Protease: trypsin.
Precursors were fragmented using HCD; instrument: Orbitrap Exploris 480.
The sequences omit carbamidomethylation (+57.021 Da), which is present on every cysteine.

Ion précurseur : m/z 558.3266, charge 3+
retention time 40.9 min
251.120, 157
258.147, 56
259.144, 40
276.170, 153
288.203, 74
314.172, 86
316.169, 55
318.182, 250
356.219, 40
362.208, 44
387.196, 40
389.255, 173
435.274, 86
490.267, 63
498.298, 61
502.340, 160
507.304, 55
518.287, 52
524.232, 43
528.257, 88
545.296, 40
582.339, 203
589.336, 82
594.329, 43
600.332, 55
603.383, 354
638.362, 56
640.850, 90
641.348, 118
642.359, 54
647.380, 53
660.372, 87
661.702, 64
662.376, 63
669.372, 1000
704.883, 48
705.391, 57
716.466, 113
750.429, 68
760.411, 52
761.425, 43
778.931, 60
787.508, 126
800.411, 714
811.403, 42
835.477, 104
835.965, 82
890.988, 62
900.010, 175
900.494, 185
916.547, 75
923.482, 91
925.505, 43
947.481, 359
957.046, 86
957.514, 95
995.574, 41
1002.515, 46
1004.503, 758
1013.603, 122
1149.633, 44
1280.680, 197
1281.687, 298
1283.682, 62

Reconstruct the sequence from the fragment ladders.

The precursor at m/z 558.3266 with charge 3+ has a neutral mass of 1671.958 Da.

y ladder as read from the C-terminus, with water plus a proton (19.018) as the base:
y2 276.170: +257.152 = tentatively E + K, or R + T, order unknown
y3 389.255: +113.085 = L/I
y4 502.340: +113.085 = L/I
y5 603.383: +101.043 = T
y6 716.466: +113.083 = L/I
y7 787.508: +71.042 = A
y8 916.547: +129.039 = E
y9 1013.603: +97.056 = P
Spacing between the final y ion and MH+: 659.36 = a gap that this step does not resolve

b-ion ladder, read starting at the N-terminus, from a single proton (1.007):
b(n) 362.208: +361.201 = a gap that this step does not resolve
b(n) 490.267: +128.059 = Q
b(n) 589.336: +99.069 = V
b(n) 660.372: +71.036 = A
b(n) 957.514: +297.142 = a gap that this step does not resolve

Reading, N- to C-terminus: [361.201]QVAPEALTLL[257.152] (unresolved stretches are given as masses). L is written for L/I.

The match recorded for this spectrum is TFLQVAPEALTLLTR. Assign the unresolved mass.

361.201 = TFL (calculated 361.200)
257.152 = TR (calculated 257.149)
Its calculated mass is 1671.956 Da, and the precursor gives 1671.958.

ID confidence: 99%
Peak assignments: 259.144 = y2-NH3, 276.170 = y2, 314.172 = internal-EAL, 362.208 = b3, 389.255 = y3, 490.267 = b4, 498.298 = y9-H2O(2+), 502.340 = y4, 507.304 = y9(2+), 589.336 = b5, 603.383 = y5, 642.359 = b6-H2O, 647.380 = y12-H2O(2+), 660.372 = b6, 716.466 = y6, 787.508 = y7, 916.547 = y8, 957.514 = b9, 1013.603 = y9
Another precursor seems to contribute: LGFMSFFIR (2+, m/z 559.30): 288.203 = y2, 318.182 = b3, 435.274 = y3, 582.339 = y4, 669.372 = y5, 800.411 = y6, 947.481 = y7, 1004.503 = y8